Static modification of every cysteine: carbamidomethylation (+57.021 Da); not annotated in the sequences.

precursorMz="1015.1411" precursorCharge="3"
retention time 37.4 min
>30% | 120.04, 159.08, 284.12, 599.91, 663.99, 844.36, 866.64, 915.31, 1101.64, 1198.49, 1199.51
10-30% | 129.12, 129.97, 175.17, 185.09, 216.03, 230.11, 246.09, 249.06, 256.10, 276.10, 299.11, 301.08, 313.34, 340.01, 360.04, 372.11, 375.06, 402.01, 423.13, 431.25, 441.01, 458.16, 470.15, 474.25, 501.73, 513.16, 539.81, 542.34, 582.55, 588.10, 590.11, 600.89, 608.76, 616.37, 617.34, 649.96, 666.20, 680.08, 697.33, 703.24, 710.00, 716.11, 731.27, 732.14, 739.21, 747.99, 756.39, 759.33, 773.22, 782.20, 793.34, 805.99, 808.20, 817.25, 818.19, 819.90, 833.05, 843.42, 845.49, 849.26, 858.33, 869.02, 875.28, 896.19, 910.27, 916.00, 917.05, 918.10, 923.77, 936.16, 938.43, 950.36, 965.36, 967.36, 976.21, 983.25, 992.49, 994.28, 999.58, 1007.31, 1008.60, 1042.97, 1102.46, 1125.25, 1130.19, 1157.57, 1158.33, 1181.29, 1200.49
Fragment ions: 175.17 [y(1) +R], 360.04 [y(3) +AN], 431.25 [y(4) +A], 616.37 [y(6) +NA], 731.27 [y(7) +D], 844.36 [y(8) +L], 915.31 [y(9) +A], 1101.64 [y(10) +W], 1198.49 [y(11) +P], 599.91 [y(11)++], 843.42 [y(15)++], 808.20 [b(7)], 866.64 [b(14)++], 703.24 [b(6)-H2O], 120.04 [F immonium], 159.08 [W immonium], 732.14 [y(7) 13C], 845.49 [y(8) 13C], 1102.46 [y(10) 13C], 1199.51 [y(11) 13C]
Best match: GPWHDQSQFFQWMGLPWALDNAAANR - very high, 99%
PTMs: none; Molecular formula: C140H191N39O37S; Theoretical neutral mass: 3042.3984 Da; Error: +1.0 ppm; Bond coverage: 12 of 25; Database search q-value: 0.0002; Precursor neutral mass: 3042.401 Da

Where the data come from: The study covers Drosophila melanogaster and Homo sapiens. The protein sample was treated with trypsin for digestion. Source instrument: Orbitrap Fusion. Fragment tolerance: 0.5 m/z.